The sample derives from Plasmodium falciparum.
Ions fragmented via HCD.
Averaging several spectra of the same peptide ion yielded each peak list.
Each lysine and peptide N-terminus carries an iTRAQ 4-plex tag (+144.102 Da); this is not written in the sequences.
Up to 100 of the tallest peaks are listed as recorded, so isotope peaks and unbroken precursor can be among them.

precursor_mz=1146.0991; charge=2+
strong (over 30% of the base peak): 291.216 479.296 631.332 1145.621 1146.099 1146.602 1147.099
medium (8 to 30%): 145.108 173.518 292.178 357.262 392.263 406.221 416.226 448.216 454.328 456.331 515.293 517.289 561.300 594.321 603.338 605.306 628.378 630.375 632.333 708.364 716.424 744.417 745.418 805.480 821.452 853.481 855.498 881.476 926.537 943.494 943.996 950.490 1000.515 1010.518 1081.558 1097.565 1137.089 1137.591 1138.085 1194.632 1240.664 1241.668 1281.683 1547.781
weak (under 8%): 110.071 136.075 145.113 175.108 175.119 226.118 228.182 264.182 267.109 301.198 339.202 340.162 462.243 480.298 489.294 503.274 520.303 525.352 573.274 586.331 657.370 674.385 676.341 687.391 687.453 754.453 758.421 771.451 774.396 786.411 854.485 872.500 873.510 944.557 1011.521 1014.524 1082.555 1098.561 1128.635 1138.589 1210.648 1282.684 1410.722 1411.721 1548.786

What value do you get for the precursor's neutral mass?
It comes to 2290.184 Da, via (m/z − 1.00728) × 2.

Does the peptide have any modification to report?
The answer is no.

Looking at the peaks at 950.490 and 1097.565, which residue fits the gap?
The two peaks differ by 147.075; this matches phenylalanine (F), residue mass 147.068.

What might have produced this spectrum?
FNPQLHEAIFEINDSTK
Estimated confidence: 99%

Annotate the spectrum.
1146.602: precursor++ isotope
1146.099: precursor++
1147.099: precursor++ 2nd isotope
631.332: b4+
479.296: y3+
291.216: y1+
406.221: b2+
744.417: b5+
708.364: y5+
1097.565: y8+
1010.518: b7+
821.452: y6+
392.263: y2+
1137.591: precursor-NH3++
1081.558: b8+
145.108: intact tag
605.306: int(PQLHE)
1194.632: b9+
1281.683: y10+
603.338: a4+
943.996: y15++ isotope
943.494: y15++
881.476: b6+
1138.085: precursor-NH3++ isotope
950.490: y7+
853.481: a6+
1547.781: y12+
632.333: b4+ isotope
594.321: y4+
745.418: b5+ isotope
292.178: b1+
1137.089: precursor-H2O++
716.424: a5+
1000.515: y16++
1548.786: y12+ isotope
1098.561: y8+ isotope
1210.648: y9+
480.298: y3+ isotope
1410.722: y11+
854.485: a6+ isotope
503.274: b3+
110.071: immonium H
1411.721: y11+ isotope
1138.589: precursor-NH3++ 2nd isotope
226.118: int(PQ)
1011.521: b7+ isotope
1282.684: y10+ isotope
1082.555: b8+ isotope
339.202: int(PQL)
676.341: int(PQLHEA)
340.162: int(NPQ)
267.109: int(HE)
774.396: y12++
264.182: a1+

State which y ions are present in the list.
y1, y2, y3, y4, y5, y6, y7, y8, y9, y10, y11, y12, y15 and y16.